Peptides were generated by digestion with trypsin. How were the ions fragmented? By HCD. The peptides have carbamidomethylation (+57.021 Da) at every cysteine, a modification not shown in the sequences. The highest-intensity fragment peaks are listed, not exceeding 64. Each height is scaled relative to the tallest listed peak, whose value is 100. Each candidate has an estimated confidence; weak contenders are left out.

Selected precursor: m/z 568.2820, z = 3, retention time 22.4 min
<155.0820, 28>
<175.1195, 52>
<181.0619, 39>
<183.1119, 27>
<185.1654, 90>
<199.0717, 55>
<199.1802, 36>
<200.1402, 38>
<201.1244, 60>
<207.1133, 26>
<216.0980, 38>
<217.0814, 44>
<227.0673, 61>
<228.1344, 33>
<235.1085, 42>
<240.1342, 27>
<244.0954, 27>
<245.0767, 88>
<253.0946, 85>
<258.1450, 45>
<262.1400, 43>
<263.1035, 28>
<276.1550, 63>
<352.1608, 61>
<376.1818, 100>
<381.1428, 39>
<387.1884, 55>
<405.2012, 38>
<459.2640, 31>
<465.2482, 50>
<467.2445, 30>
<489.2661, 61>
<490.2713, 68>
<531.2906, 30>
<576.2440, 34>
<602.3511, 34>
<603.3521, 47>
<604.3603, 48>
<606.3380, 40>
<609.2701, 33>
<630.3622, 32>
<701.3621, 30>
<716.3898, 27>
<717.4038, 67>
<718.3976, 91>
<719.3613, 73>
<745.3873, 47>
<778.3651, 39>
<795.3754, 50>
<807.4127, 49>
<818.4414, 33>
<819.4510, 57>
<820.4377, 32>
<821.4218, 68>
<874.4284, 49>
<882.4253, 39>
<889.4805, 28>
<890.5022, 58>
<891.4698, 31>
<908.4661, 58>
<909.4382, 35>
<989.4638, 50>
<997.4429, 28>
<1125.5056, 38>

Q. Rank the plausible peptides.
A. IVDHIQDYSNIEEK
Estimated probability: 0.99
Lower-ranked matches: none found

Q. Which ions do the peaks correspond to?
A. 185.1654 is a2; 258.1450 is y2-H2O; 276.1550 is y2; 352.1608 is VDH internal; 387.1884 is y3-H2O; 405.2012 is y3; 465.2482 is b4; 701.3621 is y6-H2O; 719.3613 is y6; 795.3754 is y13(2+); 821.4218 is b7; 882.4253 is y7; 997.4429 is y8; 1125.5056 is y9